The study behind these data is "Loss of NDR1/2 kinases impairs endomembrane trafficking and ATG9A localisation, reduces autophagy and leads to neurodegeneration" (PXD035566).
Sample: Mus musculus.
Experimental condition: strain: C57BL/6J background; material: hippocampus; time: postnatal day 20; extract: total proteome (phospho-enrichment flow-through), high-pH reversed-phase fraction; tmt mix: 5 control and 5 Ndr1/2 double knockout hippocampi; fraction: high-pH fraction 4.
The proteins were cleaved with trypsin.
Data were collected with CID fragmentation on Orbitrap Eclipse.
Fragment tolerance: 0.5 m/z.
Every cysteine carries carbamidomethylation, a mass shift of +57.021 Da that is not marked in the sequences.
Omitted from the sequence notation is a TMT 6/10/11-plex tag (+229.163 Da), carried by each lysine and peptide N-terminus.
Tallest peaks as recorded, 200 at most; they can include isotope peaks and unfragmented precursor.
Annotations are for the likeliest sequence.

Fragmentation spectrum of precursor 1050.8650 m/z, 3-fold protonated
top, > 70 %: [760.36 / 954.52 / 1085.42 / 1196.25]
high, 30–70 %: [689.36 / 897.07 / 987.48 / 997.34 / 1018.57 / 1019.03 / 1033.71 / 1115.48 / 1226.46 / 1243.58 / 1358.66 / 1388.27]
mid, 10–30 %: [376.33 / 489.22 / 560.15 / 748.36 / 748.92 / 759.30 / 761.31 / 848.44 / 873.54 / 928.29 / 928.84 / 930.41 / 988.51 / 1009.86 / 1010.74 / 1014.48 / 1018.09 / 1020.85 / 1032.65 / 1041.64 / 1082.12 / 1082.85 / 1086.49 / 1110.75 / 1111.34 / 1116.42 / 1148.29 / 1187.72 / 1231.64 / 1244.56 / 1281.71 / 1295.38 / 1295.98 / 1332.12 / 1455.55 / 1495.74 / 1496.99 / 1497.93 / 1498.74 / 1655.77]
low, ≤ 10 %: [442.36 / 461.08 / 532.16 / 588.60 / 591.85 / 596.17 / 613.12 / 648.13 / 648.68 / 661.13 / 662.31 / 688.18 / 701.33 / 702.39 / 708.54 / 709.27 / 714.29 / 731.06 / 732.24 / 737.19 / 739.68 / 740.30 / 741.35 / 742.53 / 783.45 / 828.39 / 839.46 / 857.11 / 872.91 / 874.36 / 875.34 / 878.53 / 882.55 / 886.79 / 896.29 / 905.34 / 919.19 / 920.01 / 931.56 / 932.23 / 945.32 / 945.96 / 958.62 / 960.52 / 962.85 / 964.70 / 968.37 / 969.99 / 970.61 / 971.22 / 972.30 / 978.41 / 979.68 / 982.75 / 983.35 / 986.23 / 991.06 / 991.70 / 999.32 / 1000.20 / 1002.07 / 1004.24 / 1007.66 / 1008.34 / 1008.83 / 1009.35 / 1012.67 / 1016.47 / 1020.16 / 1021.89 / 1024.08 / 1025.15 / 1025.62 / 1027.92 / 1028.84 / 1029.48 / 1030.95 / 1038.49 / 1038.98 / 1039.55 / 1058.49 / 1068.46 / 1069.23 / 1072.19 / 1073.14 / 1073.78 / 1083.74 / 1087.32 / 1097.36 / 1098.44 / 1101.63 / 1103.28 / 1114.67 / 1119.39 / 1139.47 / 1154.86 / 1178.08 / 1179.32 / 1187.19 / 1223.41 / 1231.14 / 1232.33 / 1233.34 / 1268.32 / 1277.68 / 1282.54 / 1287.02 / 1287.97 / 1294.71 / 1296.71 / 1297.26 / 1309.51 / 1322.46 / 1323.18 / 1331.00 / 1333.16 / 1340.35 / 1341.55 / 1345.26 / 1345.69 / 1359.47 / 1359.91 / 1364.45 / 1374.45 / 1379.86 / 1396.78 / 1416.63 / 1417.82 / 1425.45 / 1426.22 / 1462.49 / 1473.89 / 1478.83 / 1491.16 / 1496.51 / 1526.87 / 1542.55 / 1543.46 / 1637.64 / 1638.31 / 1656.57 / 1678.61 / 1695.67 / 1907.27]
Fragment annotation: 376.33 y1 +K | 489.22 y2 +L | 702.39 y4 +NV | 873.54 y6 +NG | 930.41 y7 +G | 987.48 y8 +G | 1058.49 y9 +A | 1115.48 y10 +G | 1243.58 y11 +Q | 1358.66 y12 +D | 1495.74 y13 +H | 748.36 y13++ | 848.44 y15++ +SL | 928.29 y16++ +C | 1033.71 y18++ +PI | 1196.25 y22++ | 1231.64 y23++ +A | 1295.98 y24++ +E | 461.08 b2 +AC | 560.15 b3 +V | 760.36 b5 +EA | 1085.42 b9 | 1455.55 b12 +PIC | 1655.77 b14 +SL | 897.07 b15++ +H | 954.52 b16++ +D | 1018.57 b17++ +Q | 1082.85 b19++ +GA | 1111.34 b20++ +G | 1332.12 b25++ | 1388.27 b26++ +L | 1068.46 b9-NH3 | 689.36 b4 or y18+++ | 1009.86 b17-NH3++ or b17-H2O++ | 761.31 b5 iso1 | 874.36 y6 iso1 | 931.56 y7 iso1 | 988.51 y8 iso1 | 1086.49 b9 iso1 | 1116.42 y10 iso1 | 1244.56 y11 iso1 | 1359.47 y12 iso1
Top candidate: ACVEAPGGNPICSLHDQGAGGNGNVLK
ID confidence: very strong, 99%
PTMs: only the fixed ones | Chemical formula: C126[13C]8H218N38[15N]2O43S2 | Calculated monoisotopic mass: 3149.5752 Da | Bonds covered: 18 of 26 | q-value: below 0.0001 | Species: Mus musculus | Residues the ladder does not order: A1-C2, P6-N9, P10-I11, S13-L14, N22-G23, N24-V25